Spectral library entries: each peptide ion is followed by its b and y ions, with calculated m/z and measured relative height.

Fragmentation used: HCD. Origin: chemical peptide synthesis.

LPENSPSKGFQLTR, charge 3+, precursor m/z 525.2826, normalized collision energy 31
175.119 <6>(y1) 211.144 <7>(b2) 276.167 <4>(y2) 340.187 <3>(b3)
389.251 <10>(y3) 425.251 <4>(y7(2+)) 468.767 <3>(y8(2+)) 517.293 <44>(y9(2+))
541.262 <3>(b5) 560.809 <21>(y10(2+)) 617.831 <55>(y11(2+)) 664.378 <8>(y5)
682.352 <55>(y12(2+)) 721.399 <38>(y6) 730.878 <100>(y13(2+)) 849.494 <6>(y7)
936.526 <6>(y8) 1033.579 <15>(y9) 1120.611 <3>(y10) 1234.654 <3>(y11)

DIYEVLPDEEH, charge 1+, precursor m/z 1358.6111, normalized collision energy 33
156.077 <33>(y1) 229.118 <10>(b2) 285.119 <12>(y2) 392.182 <32>(b3)
414.162 <13>(y3) 521.224 <48>(b4) 529.189 <6>(y4) 620.293 <16>(b5)
626.242 <100>(y5) 733.377 <2>(b6) 739.326 <17>(y6) 838.394 <2>(y7)

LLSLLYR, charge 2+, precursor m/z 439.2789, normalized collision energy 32
175.119 <7>(y1) 227.175 <12>(b2) 314.207 <6>(b3) 338.182 <5>(y2)
451.266 <11>(y3) 564.350 <10>(y4) 651.382 <100>(y5) 764.466 <17>(y6)

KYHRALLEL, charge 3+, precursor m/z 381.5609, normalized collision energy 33
132.102 <100>(y1) 292.166 <4>(b2) 293.166 <5>(b4(2+)) 328.685 <12>(b5(2+))
385.227 <81>(b6(2+)) 429.224 <2>(b3) 441.769 <53>(b7(2+)) 506.290 <19>(b8(2+))
585.326 <4>(b4) 656.363 <5>(b5) 769.447 <15>(b6) 882.531 <6>(b7)

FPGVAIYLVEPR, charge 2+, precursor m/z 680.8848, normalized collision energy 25
175.119 <3>(y1) 245.128 <16>(b2) 272.172 <57>(y2) 302.150 <19>(b3)
401.218 <58>(b4) 445.261 <2>(y7(2+)) 472.255 <25>(b5) 500.283 <20>(y4)
585.340 <26>(b6) 607.351 <83>(y11(2+)) 613.367 <26>(y5) 748.403 <10>(b7)
776.430 <73>(y6) 861.487 <8>(b8) 889.514 <48>(y7) 960.551 <100>(y8)
1059.620 <8>(y9) 1089.598 <16>(b10) 1116.641 <40>(y10) 1213.694 <4>(y11)

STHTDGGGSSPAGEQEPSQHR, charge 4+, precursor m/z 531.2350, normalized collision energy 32
175.119 <8>(y1) 189.087 <3>(b2) 312.178 <10>(y2) 312.664 <30>(y5(2+))
326.146 <6>(b3) 357.146 <3>(b8(2+)) 400.662 <3>(b9(2+)) 412.530 <46>(y11(3+))
427.194 <5>(b4) 440.236 <5>(y3) 441.541 <6>(y12(3+)) 444.178 <4>(b10(2+))
505.736 <2>(y8(2+)) 527.268 <8>(y4) 534.247 <20>(y9(2+)) 542.221 <7>(b5)
569.765 <26>(y10(2+)) 599.242 <5>(b6) 618.292 <100>(y11(2+)) 624.321 <75>(y5)
656.263 <8>(b7) 661.808 <10>(y12(2+)) 685.284 <4>(b15(2+)) 713.285 <22>(b8)
753.364 <15>(y6) 800.317 <13>(b9) 881.422 <11>(y7) 887.349 <7>(b10)
1010.465 <2>(y8) 1067.486 <8>(y9) 1138.524 <5>(y10)

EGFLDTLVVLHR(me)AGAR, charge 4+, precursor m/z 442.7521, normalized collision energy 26
272.669 <1>(y5(2+)) 298.519 <4>(y8(3+)) 331.542 <2>(y9(3+)) 341.199 <13>(y6(2+))
369.237 <5>(y10(3+)) 397.741 <31>(y7(2+)) 402.919 <7>(y11(3+)) 441.261 <19>(y12(3+))
447.275 <83>(y8(2+)) 478.956 <10>(y13(3+)) 496.809 <100>(y9(2+)) 553.351 <39>(y10(2+))
562.251 <2>(b5) 603.875 <19>(y11(2+)) 661.389 <24>(y12(2+)) 663.298 <4>(b6)
717.931 <5>(y13(2+))

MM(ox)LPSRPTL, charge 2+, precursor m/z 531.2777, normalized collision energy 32
132.102 <1>(y1) 279.083 <44>(b2) 330.202 <2>(y3) 335.698 <4>(y6(2+))
392.167 <7>(b3) 486.303 <1>(y4) 573.336 <4>(y5) 670.388 <100>(y6)
732.353 <1>(b6) 783.472 <49>(y7) 930.508 <5>(y8)